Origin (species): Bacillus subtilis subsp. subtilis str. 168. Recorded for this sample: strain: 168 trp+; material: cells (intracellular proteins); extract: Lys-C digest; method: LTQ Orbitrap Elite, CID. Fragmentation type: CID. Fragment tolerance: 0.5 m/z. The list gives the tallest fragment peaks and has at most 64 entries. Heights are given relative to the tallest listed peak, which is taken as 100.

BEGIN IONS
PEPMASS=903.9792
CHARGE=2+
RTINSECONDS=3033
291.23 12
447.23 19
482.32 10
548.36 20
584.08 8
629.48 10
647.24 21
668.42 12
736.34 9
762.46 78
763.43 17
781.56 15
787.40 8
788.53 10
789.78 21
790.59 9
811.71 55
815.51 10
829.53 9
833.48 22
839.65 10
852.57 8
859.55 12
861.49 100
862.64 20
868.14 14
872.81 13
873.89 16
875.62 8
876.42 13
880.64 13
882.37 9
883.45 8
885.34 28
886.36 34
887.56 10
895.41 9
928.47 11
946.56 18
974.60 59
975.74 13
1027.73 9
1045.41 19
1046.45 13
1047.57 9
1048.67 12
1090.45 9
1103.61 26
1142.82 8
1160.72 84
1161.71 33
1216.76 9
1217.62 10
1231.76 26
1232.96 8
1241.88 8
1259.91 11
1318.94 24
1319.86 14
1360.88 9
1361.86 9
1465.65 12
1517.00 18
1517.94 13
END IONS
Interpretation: not identified